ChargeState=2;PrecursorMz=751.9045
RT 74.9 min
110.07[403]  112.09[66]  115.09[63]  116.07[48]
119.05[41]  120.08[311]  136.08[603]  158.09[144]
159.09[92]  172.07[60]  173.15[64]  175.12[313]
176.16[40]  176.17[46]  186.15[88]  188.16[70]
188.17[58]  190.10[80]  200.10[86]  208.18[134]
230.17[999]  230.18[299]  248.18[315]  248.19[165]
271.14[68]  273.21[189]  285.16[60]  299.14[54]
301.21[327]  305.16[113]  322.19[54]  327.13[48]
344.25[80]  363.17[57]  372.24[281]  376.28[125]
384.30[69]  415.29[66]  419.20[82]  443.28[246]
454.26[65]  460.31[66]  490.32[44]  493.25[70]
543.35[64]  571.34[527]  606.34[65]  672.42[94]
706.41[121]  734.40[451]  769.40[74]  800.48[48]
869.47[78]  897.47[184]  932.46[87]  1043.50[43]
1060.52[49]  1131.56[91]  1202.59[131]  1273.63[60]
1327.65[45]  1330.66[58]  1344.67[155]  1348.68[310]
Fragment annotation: 175.12: y1 +R | 322.19: y2 +F | 493.25: y4 +GN | 606.34: y5 +L | 769.40: y6 +Y | 932.46: y7 +Y | 1060.52: y8 +Q | 1131.56: y9 +A | 1202.59: y10 +A | 301.21: b1 +(tmt)-A | 372.24: b2 +A | 443.28: b3 +A | 571.34: b4 +Q | 734.40: b5 +Y | 897.47: b6 +Y | 158.09: y1-17 | 305.16: y2-17 | 419.20: y3-17 | 1043.50: y8-17 | 273.21: a1 | 344.25: a2 | 415.29: a3 | 543.35: a4 | 706.41: a5 | 869.47: a6 | 172.07: int GN | 200.10: int AQ | 271.14: int AAQ | 285.16: int LGN | 299.14: int YY-28 | 327.13: int YY | 363.17: int AQY | 112.09: imm R-17 | 120.08: imm F | 136.08: imm Y | 230.17: intact tag
Peptide: (tmt)-AAAQYYLGNFR
Probability correct: 99%
Not ruled out: nothing close
Modifications: a TMT 6/10/11-plex tag on the N-terminus | Calculated monoisotopic mass: 1501.7881 Da | Precursor error: +4.3 ppm | Cleavages seen: 9 of 10 | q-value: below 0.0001 | From protein: Tetratricopeptide repeat protein 4 (TTC4, O95801) | Residues: 124-134 | Taxon: Homo sapiens | Observed mass: 1501.794 Da | Stretches of unproven order: G8-N9

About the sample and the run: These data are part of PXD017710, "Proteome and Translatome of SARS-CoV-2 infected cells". The sample was obtained from Homo sapiens. Experimental condition: run type: fraction series; material: cells; fraction: 6. Proteolysis was carried out with trypsin. Acquired on Q Exactive HF with HCD.